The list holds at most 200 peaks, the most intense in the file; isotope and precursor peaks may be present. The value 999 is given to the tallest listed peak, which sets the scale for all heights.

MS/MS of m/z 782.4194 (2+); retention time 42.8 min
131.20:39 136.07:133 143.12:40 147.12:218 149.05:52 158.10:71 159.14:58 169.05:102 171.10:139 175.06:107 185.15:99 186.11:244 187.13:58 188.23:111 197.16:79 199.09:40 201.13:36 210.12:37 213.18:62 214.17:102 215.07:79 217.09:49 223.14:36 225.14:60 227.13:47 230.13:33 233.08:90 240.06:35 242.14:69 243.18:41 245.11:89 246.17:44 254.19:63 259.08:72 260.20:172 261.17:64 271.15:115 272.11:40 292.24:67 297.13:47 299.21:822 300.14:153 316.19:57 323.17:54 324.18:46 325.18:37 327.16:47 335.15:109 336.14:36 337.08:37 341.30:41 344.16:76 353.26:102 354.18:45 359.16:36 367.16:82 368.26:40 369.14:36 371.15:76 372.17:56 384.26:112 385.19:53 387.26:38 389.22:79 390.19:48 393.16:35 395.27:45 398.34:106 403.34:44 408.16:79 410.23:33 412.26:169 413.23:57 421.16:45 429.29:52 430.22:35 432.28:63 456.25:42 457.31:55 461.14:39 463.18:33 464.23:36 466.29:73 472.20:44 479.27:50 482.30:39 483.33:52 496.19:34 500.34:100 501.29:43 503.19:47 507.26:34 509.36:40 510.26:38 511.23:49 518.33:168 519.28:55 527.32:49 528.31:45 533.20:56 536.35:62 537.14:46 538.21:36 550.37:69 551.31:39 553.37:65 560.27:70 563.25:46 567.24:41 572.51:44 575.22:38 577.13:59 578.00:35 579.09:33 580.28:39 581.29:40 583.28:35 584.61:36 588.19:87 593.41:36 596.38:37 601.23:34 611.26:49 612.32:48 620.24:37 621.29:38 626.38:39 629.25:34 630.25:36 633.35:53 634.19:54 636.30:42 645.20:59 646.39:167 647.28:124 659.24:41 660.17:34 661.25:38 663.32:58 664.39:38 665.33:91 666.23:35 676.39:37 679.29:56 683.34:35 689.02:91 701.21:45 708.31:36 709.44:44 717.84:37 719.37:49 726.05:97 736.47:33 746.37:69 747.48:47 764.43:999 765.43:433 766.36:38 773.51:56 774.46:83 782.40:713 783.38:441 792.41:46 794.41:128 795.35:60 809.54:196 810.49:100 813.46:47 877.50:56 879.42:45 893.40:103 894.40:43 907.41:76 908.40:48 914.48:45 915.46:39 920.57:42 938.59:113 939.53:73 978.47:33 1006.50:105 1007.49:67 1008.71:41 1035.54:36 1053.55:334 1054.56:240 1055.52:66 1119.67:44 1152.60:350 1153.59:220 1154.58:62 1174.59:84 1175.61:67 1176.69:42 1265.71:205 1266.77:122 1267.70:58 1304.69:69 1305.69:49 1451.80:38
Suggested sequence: LGQLVDEYKEEIK (confidence 99%)
PTMs: none; Molecular formula: C70H114N16O24; Matched intensity: 30%; Cleavages seen: 12 of 12; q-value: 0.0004
Fragment ions: 147.12 -> y1+, 260.20 -> y2+, 389.22 -> y3+, 518.33 -> y4+, 646.39 -> y5+, 809.54 -> y6+, 938.59 -> y7+, 1053.55 -> y8+, 1152.60 -> y9+, 1265.71 -> y10+, 726.05 -> y12++, 171.10 -> b2+, 299.21 -> b3+, 412.26 -> b4+, 626.38 -> b6+, 1304.69 -> b11+, 500.34 -> y4-H2O+, 792.41 -> y6-NH3+, 1035.54 -> y8-H2O+, 395.27 -> b4-NH3+, 143.12 -> a2+, 271.15 -> a3+, 384.26 -> a4+, 483.33 -> a5+, 136.07 -> Imm-Y, 413.23 -> b4+ isotope, 519.28 -> y4+ isotope, 810.49 -> y6+ isotope, 939.53 -> y7+ isotope, 1054.56 -> y8+ isotope, 1153.59 -> y9+ isotope, 1266.77 -> y10+ isotope, 1305.69 -> b11+ isotope

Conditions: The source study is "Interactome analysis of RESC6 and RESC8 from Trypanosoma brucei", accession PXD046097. The sample was sourced from Trypanosoma brucei. Sample conditions: strain: procyclic form 29-13; material: mitochondrial extract; extract: streptavidin pulldown of biotinylated proteins; genotype: RESC8-TurboID, RESC14 RNAi. Proteolytic enzyme: trypsin. Instrument: Orbitrap Fusion Lumos; fragmentation: HCD. Expect fragment mass errors of up to 0.5 m/z.